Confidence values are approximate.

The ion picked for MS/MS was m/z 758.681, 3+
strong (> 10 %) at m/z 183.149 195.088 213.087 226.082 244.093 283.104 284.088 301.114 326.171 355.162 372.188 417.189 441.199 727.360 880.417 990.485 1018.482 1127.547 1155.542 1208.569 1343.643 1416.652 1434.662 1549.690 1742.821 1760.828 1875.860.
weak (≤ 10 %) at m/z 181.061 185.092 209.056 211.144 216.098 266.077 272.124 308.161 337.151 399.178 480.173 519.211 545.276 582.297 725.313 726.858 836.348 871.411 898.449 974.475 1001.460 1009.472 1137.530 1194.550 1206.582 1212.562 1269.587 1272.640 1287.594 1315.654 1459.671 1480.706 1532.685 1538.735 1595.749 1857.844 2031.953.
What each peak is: 417.189 (y4), 725.313 (y8), 1009.472 (y10 +RQ), 1137.530 (y11 +Q), 1208.569 (y12 +A), 1434.662 (y14 +PE), 1549.690 (y15 +D), 880.417 (y17^2+ +PL), 244.093 (b2 +DQ), 301.114 (b3 +G), 1857.844 (b18), 399.178 (y4-H2O), 836.348 (y9-NH3), 1416.652 (y14-H2O), 871.411 (y17-H2O^2+), 226.082 (b2-H2O), 283.104 (b3-H2O), 284.088 (b3-NH3), 1532.685 (b14-NH3), 216.098 (a2), 183.149 (internal-PL-CO), 185.092 (internal-DP-CO), 195.088 (internal-GH), 211.144 (internal-PL), 213.087 (internal-DP), 272.124 (internal-GVD), 326.171 (internal-DPL), 441.199 (internal-DPLD), 582.297 (internal-PEAQR)
Plausible peptides:
1. DQGVDPLDPEAQRQGGGHHGGF	90%
PTMs: none | Matched intensity: 61% | Cleavages seen: 10 of 21 | Protein: J domain-containing protein (dnj-7, P91189) | Position in protein: 444-465

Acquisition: The sample was prepared from Caenorhabditis elegans. The sample was digested using chymotrypsin.